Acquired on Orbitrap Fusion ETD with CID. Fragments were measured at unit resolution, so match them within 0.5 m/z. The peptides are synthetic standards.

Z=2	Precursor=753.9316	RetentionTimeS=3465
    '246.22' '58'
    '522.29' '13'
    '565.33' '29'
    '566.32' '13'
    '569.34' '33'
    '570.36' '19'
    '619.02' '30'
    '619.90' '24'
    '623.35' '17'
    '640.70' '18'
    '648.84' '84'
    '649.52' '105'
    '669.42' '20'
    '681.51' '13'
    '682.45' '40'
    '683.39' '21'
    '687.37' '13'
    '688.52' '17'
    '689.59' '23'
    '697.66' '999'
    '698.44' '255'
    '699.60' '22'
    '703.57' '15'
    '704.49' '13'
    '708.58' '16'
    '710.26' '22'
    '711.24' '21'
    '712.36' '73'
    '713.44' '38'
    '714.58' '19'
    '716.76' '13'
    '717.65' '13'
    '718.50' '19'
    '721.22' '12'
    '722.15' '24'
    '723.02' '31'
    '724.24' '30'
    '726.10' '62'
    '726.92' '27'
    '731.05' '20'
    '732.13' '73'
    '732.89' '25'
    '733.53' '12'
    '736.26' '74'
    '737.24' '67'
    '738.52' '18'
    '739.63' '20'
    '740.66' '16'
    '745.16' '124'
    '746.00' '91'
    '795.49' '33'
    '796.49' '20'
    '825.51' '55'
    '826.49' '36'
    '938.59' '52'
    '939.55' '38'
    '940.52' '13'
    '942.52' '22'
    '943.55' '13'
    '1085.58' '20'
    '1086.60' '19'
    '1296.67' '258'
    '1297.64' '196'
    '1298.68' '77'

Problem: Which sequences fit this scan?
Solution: IPPNFLLFNLYR - near certain

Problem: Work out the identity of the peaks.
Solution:
m/z 565.33: y4
m/z 566.32: y4 iso1
m/z 569.34: b5
m/z 648.84: y10^2+
m/z 682.45: b6
m/z 683.39: b6 iso1
m/z 697.66: y11^2+
m/z 712.36: y5
m/z 713.44: y5 iso1
m/z 745.16: prec-H2O^2+
m/z 795.49: b7
m/z 796.49: b7 iso1
m/z 825.51: y6
m/z 826.49: y6 iso1
m/z 938.59: y7
m/z 939.55: y7 iso1
m/z 942.52: b8
m/z 943.55: b8 iso1
m/z 1085.58: y8
m/z 1296.67: y10
m/z 1297.64: y10 iso1

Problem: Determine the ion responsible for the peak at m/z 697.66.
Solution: mz=697.66; ion=y11^2+; description=the last 11 residues (PPNFLLFNLYR), charge 2+

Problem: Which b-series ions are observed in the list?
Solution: b5, b6, b7 and b8.

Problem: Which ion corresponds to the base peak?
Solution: m/z 697.66 corresponds to y11^2+, i.e. the last 11 residues (PPNFLLFNLYR), charge 2+.

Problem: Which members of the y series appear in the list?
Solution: y4, y5, y6, y7, y8, y10 and y11.